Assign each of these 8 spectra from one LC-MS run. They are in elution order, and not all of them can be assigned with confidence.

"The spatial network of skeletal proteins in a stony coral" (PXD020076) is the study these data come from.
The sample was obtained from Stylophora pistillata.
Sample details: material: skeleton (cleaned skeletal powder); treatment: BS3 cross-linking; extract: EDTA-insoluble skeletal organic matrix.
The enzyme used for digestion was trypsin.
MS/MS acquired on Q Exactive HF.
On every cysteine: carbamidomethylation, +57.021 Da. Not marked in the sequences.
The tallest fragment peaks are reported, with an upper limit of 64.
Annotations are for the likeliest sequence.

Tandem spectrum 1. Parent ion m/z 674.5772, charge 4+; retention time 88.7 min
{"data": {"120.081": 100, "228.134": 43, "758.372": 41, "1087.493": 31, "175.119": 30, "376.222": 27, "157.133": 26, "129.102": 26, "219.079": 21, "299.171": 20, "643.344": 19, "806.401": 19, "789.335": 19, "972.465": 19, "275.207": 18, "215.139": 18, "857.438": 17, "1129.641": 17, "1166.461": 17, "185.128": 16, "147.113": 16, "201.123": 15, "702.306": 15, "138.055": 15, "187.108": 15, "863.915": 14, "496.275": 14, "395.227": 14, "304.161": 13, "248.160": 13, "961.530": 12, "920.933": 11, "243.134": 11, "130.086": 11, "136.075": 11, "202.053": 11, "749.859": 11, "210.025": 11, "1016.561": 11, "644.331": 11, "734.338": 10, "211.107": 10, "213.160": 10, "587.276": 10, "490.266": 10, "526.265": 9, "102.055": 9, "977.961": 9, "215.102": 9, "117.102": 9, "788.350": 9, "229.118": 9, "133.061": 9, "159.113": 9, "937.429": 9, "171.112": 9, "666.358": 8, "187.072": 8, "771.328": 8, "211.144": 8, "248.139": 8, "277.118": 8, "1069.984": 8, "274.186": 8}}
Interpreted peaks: 228.134 -> b2, 129.102 -> y1-18, 299.171 -> b3, 806.401 -> y12^2+, 275.207 -> y2, 147.113 -> y1, 187.108 -> y3-17^2+, 863.915 -> y13^2+, 395.227 -> b4-17, 920.933 -> y14^2+, 130.086 -> y1-17, 136.075 -> imm Y, 749.859 -> y11^2+, 211.107 -> b2-17, 102.055 -> imm E, 977.961 -> y15^2+
Sequences that fit: {"VQALEEANNDLENKIQDW[Dioxidation]YDKK": 0.35}

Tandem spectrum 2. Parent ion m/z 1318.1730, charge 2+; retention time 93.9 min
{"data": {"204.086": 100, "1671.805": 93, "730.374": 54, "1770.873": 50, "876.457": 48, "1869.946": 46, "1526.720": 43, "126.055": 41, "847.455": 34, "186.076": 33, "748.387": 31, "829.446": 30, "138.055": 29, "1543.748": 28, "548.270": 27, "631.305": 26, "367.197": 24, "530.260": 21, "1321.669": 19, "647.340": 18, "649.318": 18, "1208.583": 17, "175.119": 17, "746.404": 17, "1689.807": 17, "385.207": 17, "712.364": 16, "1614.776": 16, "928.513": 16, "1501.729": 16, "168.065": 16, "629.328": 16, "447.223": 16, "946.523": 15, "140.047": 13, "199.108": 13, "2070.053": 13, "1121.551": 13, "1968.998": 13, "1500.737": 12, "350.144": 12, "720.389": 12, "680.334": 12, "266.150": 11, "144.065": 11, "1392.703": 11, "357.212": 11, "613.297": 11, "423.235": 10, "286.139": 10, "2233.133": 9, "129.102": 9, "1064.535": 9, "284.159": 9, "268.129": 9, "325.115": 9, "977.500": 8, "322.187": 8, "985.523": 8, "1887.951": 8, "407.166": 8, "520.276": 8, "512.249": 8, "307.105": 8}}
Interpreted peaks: 1671.805 -> y16-18, 730.374 -> b7-18, 1770.873 -> y17-18, 876.457 -> y7, 1869.946 -> y18-18, 847.455 -> b8, 748.387 -> b7, 829.446 -> b8-18, 1543.748 -> y14-18, 548.270 -> b5, 631.305 -> b6-18, 367.197 -> b4-18, 530.260 -> b5-18, 1321.669 -> y12, 647.340 -> int PSVYTV, 649.318 -> b6, 1208.583 -> y11, 175.119 -> y1, 1689.807 -> y16, 385.207 -> b4, 1614.776 -> y15-18, 928.513 -> b9-18, 447.223 -> int PSVY, 946.523 -> b9, 199.108 -> b2, 2070.053 -> y20-18, 1121.551 -> y10, 1968.998 -> y19-18, 720.389 -> a7, 680.334 -> y5, 266.150 -> int PSV-18, 357.212 -> a4, 423.235 -> y3, 286.139 -> b3, 2233.133 -> y21-18, 1064.535 -> y9, 284.159 -> int PSV, 268.129 -> b3-18, 977.500 -> y8, 322.187 -> y2, 1887.951 -> y18, 520.276 -> a5
Sequences that fit: {"TPSVYTVVVGAH[Oxidation]SLSGSTPVQETFR": 0.70}

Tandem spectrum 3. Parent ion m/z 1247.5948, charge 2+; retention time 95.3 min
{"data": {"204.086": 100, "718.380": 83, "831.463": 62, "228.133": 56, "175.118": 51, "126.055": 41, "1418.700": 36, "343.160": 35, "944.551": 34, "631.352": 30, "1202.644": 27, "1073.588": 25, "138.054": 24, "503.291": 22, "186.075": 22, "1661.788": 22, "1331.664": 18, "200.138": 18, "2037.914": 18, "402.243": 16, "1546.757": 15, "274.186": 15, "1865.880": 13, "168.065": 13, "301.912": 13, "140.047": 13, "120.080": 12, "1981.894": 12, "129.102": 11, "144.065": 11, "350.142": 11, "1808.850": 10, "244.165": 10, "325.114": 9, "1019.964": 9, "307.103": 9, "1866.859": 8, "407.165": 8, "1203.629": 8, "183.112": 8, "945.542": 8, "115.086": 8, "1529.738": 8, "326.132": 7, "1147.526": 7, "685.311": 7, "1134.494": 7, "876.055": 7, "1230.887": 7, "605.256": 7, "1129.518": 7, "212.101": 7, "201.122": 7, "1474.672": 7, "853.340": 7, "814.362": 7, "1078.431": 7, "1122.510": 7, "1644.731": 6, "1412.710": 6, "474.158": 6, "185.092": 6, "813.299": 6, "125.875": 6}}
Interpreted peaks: 718.380 -> y6, 831.463 -> y7, 228.133 -> b2, 175.118 -> y1, 1418.700 -> y12, 343.160 -> b3, 944.551 -> y8, 631.352 -> y5, 1202.644 -> y10, 1073.588 -> y9, 503.291 -> y4, 1661.788 -> y14, 1331.664 -> y11, 200.138 -> a2, 2037.914 -> y18, 402.243 -> y3, 1546.757 -> y13, 274.186 -> y2, 1865.880 -> y16, 120.080 -> imm F, 1808.850 -> y15, 183.112 -> int LS-18, 1529.738 -> y13-17, 326.132 -> b3-17, 685.311 -> b7, 201.122 -> int LS, 814.362 -> b8-18
Sequences that fit: {"NLDLGDGFDQSEEEILSQTQVR via the M+1 peak": 0.99}
Molecular formula: C104H165N29O42

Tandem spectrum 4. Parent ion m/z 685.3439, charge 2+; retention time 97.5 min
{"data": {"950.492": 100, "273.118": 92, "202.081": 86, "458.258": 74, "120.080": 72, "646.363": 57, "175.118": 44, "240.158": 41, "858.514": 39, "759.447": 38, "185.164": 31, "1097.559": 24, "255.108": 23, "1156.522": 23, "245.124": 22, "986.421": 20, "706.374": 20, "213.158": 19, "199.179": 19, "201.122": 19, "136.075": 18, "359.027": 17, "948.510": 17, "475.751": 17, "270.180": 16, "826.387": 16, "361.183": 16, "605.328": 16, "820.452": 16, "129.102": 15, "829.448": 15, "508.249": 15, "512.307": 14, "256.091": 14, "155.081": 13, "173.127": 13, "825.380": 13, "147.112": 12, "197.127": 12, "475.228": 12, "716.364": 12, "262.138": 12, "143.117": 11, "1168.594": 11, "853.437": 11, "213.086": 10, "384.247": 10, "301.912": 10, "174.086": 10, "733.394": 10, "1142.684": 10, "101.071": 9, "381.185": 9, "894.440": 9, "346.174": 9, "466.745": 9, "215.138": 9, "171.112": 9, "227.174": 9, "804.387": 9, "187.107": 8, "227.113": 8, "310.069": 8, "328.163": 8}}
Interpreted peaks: 950.492 -> y8, 273.118 -> b3, 202.081 -> b2, 458.258 -> y4, 120.080 -> imm F, 1097.559 -> y9, 255.108 -> b3-18, 245.124 -> a3, 706.374 -> y6, 475.751 -> y8^2+, 605.328 -> y5, 129.102 -> y1-18, 256.091 -> b3-17, 147.112 -> y1, 197.127 -> int PV, 262.138 -> y2, 1168.594 -> y10, 853.437 -> y7, 174.086 -> a2, 346.174 -> int PFT, 466.745 -> y8-18^2+, 328.163 -> int PFT-18
Sequences that fit: {"NSAFPFTFPVDK": 0.75}

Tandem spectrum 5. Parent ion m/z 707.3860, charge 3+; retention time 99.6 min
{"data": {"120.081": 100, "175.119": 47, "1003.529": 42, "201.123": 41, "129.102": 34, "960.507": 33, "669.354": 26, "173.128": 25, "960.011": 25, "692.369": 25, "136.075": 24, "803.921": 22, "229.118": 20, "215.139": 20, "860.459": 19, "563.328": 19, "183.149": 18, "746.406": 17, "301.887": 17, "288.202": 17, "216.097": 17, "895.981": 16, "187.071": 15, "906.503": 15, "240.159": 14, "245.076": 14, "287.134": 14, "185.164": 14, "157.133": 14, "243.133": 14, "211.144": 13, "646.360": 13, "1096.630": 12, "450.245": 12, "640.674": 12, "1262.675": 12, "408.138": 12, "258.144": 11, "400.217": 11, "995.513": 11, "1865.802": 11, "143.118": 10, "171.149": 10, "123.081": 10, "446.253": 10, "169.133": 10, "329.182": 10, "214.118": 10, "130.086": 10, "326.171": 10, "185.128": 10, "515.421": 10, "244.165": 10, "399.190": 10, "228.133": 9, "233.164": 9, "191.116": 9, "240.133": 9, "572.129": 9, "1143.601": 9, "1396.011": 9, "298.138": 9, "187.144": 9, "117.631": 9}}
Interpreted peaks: 120.081 -> imm F, 175.119 -> y1, 1003.529 -> y18^2+, 201.123 -> b2, 960.507 -> y17^2+ M+1, 669.354 -> y18^3+, 173.128 -> a2, 960.011 -> y17^2+, 692.369 -> y5, 803.921 -> y13^2+, 229.118 -> int LD, 215.139 -> int TL, 860.459 -> y14^2+, 563.328 -> y4, 746.406 -> y12^2+, 216.097 -> int SGA, 895.981 -> y15^2+, 287.134 -> int SGAA, 157.133 -> int AL-28, 243.133 -> int LE, 450.245 -> y3, 1262.675 -> y10, 258.144 -> b3, 400.217 -> b5, 446.253 -> y7^2+, 329.182 -> b4, 185.128 -> int AL, 240.133 -> b3-18, 187.144 -> int TL-28
Sequences that fit: {"ISGAALDKTLEEAKEIFQR via the M+1 peak": 0.99}
Molecular formula: C93H155N25O31

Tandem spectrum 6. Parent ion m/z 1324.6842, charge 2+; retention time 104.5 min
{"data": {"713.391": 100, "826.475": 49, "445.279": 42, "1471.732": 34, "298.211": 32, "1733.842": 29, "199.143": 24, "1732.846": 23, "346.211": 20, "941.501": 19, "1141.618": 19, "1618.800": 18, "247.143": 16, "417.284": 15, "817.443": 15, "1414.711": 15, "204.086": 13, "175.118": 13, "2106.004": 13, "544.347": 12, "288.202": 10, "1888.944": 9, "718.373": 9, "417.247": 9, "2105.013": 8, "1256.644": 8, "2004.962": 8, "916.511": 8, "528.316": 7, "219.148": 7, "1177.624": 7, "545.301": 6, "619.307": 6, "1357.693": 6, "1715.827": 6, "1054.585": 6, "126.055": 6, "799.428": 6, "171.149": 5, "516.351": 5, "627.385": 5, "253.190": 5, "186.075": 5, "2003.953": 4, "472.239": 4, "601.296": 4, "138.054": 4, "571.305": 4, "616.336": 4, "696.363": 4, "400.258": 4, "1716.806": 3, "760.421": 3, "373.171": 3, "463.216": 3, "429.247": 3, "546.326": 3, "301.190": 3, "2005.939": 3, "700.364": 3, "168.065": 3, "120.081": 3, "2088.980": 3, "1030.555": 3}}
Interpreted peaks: 713.391 -> y6, 826.475 -> y7, 445.279 -> b4, 1471.732 -> y14, 298.211 -> b3, 1733.842 -> y16 M+1, 199.143 -> b2, 1732.846 -> y16, 346.211 -> int VVF, 941.501 -> y8, 1141.618 -> y10, 1618.800 -> y15, 247.143 -> int VF, 417.284 -> a4, 817.443 -> b8, 1414.711 -> y13, 175.118 -> y1, 2106.004 -> y20 M+1, 544.347 -> b5, 288.202 -> y2, 1888.944 -> y18, 417.247 -> y3, 2105.013 -> y20, 1256.644 -> y11, 2004.962 -> y19 M+1, 916.511 -> b9, 219.148 -> int VF-28, 1177.624 -> b11, 545.301 -> y4, 1357.693 -> y12, 1715.827 -> y16-17, 1054.585 -> y9, 799.428 -> b8-18, 171.149 -> a2, 516.351 -> a5, 627.385 -> b6-18, 2003.953 -> y19, 616.336 -> y5, 696.363 -> y6-17, 760.421 -> b7, 373.171 -> int VTDG, 463.216 -> int FVTD, 120.081 -> imm F, 1030.555 -> b10
Sequences that fit: {"VVVFVTDGVNFGGTDSLDLPAQELR": 0.75}

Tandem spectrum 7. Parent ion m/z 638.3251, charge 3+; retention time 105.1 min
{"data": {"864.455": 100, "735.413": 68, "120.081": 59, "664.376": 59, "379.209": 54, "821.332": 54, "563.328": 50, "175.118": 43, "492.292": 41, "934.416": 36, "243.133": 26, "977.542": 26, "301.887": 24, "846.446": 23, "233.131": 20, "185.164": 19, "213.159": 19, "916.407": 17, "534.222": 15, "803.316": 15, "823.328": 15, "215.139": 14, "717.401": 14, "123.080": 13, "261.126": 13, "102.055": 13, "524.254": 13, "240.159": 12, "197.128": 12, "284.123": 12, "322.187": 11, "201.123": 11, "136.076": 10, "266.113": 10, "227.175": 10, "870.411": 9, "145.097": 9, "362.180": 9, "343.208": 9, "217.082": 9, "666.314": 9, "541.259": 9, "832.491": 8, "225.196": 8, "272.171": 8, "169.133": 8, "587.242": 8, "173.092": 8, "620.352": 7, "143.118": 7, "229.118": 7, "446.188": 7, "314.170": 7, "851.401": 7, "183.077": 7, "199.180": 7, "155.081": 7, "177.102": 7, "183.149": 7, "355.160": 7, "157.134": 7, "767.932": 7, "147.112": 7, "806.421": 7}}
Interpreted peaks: 864.455 -> y8, 735.413 -> y7, 120.081 -> imm F, 664.376 -> y6, 379.209 -> y3, 821.332 -> b8, 563.328 -> y5, 175.118 -> y1, 492.292 -> y4, 934.416 -> b9, 243.133 -> int LE, 977.542 -> y9, 846.446 -> y8-18, 233.131 -> a2, 916.407 -> b9-18, 534.222 -> b5, 803.316 -> b8-18, 215.139 -> int LE-28, 717.401 -> y7-18, 261.126 -> b2, 102.055 -> imm E, 197.128 -> b2-64, 322.187 -> y2, 201.123 -> int LD-28, 227.175 -> int LL, 145.097 -> int TA-28, 362.180 -> y3-17, 217.082 -> int TD, 541.259 -> b6-64, 587.242 -> b6-18, 173.092 -> int TA, 229.118 -> int LD, 314.170 -> int LEA, 199.180 -> int LL-28, 155.081 -> int TA-18
Sequences that fit: {"M[Oxidation]LDGTATDLLEATALGFR via the M+2 peak": 0.99}
Molecular formula: C82H135N21O29S

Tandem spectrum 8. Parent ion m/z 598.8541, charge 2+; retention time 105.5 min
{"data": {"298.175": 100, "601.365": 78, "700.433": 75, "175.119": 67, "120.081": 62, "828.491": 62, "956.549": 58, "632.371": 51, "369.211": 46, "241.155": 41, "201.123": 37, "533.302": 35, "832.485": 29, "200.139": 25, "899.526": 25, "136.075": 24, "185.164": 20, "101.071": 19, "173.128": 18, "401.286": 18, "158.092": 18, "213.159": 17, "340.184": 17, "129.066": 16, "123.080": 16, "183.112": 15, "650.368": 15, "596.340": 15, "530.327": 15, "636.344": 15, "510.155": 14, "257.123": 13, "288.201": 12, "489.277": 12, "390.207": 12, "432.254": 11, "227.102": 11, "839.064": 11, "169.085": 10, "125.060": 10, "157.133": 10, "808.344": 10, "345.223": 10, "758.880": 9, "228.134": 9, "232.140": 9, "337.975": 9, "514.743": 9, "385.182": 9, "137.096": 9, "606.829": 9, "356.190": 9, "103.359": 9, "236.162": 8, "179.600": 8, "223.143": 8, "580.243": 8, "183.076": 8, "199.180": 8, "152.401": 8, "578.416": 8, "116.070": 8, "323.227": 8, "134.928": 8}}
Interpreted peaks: 298.175 -> b3, 601.365 -> y5, 700.433 -> y6, 175.119 -> y1, 828.491 -> y7, 956.549 -> y9, 369.211 -> b4, 241.155 -> b2, 200.139 -> int QV-28, 899.526 -> y8, 101.071 -> imm Q, 401.286 -> y3, 158.092 -> y1-17, 213.159 -> a2, 129.066 -> int GA, 596.340 -> b6, 530.327 -> y4, 257.123 -> int GAQ, 288.201 -> y2, 228.134 -> int QV, 356.190 -> int VGAQ, 223.143 -> b2-18
Sequences that fit: {"[Formyl]-LVGAQVAELIR": 0.85}
Molecular formula: C53H93N15O16